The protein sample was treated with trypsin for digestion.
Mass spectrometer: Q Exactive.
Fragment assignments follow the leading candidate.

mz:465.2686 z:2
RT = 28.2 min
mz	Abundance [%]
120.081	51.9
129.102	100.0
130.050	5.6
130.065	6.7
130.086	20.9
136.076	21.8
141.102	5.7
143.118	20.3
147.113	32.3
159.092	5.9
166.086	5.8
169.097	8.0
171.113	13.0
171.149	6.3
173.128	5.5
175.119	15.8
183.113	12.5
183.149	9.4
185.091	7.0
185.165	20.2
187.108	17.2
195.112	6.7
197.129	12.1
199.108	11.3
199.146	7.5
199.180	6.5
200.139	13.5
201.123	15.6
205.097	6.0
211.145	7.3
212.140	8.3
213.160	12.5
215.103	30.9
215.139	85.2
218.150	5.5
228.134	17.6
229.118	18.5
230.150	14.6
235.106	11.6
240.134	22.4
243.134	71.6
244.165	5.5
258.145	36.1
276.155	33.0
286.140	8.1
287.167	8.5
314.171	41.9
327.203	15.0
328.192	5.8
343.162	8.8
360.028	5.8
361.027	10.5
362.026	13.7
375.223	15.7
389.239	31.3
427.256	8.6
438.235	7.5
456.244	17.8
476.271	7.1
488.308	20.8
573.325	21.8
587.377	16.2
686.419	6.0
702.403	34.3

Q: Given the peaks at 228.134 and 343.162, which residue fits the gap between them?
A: The peaks are 115.028 apart, matching aspartate (D) with residue mass 115.027.

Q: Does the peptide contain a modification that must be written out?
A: Nope.

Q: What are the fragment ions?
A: 147.113 is y1, 276.155 is y2, 389.239 is y3, 488.308 is y4, 587.377 is y5, 702.403 is y6, 228.134 is b3, 343.162 is b4, 129.102 is y1-H2O, 130.086 is y1-NH3, 258.145 is y2-H2O, 200.139 is a3, 286.140 is int GLD, 314.171 is int DVV, 427.256 is int LDVV

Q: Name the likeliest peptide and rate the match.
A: GGLDVVIEK
ID confidence: 99%

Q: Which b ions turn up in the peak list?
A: b3 and b4.

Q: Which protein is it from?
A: Mannitol-1-phosphate 5-dehydrogenase (Q6UQ76, Alternaria alternata), residues 172 to 180; the same sequence is also encoded elsewhere (other genes: 1).

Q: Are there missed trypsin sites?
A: No, none.

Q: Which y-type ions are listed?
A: y1, y2, y3, y4, y5 and y6.